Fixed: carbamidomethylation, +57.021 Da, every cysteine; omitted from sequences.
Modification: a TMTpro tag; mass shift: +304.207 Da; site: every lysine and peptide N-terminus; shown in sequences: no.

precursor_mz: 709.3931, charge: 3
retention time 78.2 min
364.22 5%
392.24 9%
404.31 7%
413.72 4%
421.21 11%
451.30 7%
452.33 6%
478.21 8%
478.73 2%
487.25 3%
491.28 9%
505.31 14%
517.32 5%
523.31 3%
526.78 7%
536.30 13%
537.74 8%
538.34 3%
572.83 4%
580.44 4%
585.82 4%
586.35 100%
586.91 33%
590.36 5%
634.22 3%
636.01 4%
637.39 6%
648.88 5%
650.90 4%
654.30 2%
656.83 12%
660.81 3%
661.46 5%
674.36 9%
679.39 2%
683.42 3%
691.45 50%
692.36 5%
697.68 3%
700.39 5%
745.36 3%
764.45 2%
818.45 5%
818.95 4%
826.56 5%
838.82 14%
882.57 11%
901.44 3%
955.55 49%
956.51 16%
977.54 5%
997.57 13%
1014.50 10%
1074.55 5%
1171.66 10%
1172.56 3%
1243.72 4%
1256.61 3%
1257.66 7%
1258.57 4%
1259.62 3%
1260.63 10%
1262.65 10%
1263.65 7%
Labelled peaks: 451.30 [y1 +K], 637.39 [y2 +W], 977.54 [y5 +PGW], 1074.55 [y6 +P], 537.74 [y6²⁺], 1171.66 [y7 +P], 586.35 [y7²⁺], 650.90 [y8²⁺ +E], 700.39 [y9²⁺ +V], 818.45 [y11²⁺ +VH], 491.28 [b2 +AD], 590.36 [b3 +V], 826.56 [b5 +HV], 955.55 [b6 +E], 478.21 [b6²⁺], 526.78 [b7²⁺ +P], 745.36 [b11²⁺], 838.82 [b12²⁺ +W], 691.45 [y9-H2O²⁺], 956.51 [b6 M+1], 1172.56 [y7 M+1]
Assignment: ADVHVEPPPGWWK
Match confidence: 0.99
PTMs: only the fixed ones | Precursor error: -1.5 ppm | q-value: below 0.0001 | Protein match: Uncharacterized protein (KY5_3011c, A0A291Q8J9) | Protein's organism: Streptomyces formicae | Observed mass: 2125.157 Da | Order taken from the database: A1-D2, P9-W11

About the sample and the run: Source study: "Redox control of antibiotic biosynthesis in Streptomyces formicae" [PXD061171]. The origin of the sample is Streptomyces formicae. The sample: material: whole-cell biomass; medium: SFM agar; time: 5 days growth. Protein cleavage by trypsin. Instrument: Orbitrap Eclipse, CID. Fragments were measured at unit resolution, so match them within 0.5 m/z.